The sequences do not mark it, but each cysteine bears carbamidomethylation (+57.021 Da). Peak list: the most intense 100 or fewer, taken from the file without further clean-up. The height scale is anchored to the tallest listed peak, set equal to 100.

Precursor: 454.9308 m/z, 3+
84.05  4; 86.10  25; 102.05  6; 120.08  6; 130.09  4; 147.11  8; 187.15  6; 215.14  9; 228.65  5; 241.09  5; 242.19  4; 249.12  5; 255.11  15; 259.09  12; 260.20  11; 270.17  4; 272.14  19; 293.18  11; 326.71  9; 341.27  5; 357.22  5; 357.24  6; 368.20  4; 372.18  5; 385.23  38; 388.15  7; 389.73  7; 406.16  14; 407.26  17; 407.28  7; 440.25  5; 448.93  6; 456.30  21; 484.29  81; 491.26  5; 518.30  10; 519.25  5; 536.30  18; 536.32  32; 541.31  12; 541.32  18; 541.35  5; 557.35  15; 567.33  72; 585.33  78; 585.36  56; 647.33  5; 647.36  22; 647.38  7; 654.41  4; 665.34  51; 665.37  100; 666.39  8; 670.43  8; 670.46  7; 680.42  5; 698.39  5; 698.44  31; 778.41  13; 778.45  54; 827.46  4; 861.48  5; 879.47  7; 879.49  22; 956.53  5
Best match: DRLVTLEEFLK [very high]
PTMs: none
Theoretical neutral mass: 1361.7555 Da
Error: +11.1 ppm
Cleavages seen: 9 of 10
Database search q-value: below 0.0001
Protein: Nucleobindin-2 (NUCB2, P80303)
Protein positions: 310-320
Neutral mass: 1361.771 Da
Matched peaks: 86.10 immonium L/I | 102.05 immonium E | 120.08 immonium F | 130.09 y1-NH3+ | 147.11 y1+ | 187.15 int TL-CO | 215.14 int TL | 242.19 y2-H2O+ | 255.11 b2-NH3+ | 259.09 int EE | 260.20 y2+ | 272.14 b2+ | 293.18 b5++ | 357.22 a3+ | 368.20 b3-NH3+ | 372.18 int LEE | 385.23 b3+ | 388.15 int EEF-H2O | 389.73 y6++ | 406.16 int EEF | 407.26 y3+ | 440.25 y7++ | 484.29 b4+ | 518.30 y4-H2O+ | 536.30 y4+ | 567.33 b5-H2O+ | 585.33 b5+ | 647.33 y5-H2O+ | 665.34 y5+ | 670.43 a6+ | 680.42 b6-H2O+ | 698.44 b6+ | 778.45 y6+ | 827.46 b7+ | 861.48 y7-H2O+ | 879.47 y7+

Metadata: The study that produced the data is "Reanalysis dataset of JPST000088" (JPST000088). The material is from Homo sapiens. Raw data were re-searched with three search engines and a combined score under target-decoy FDR control. Runs are repeated analyses of the same fibroblast line, with no experimental groups. Human dermal fibroblast proteome digested, analysed without prefractionation on a two-meter-long monolithic silica C18 capillary column coupled to a TripleTOF 5600; searched with ProteinPilot, X!Tandem and Comet at 1% FDR. The digest was prepared with trypsin. The experiment used TripleTOF 5600 as its mass spectrometer.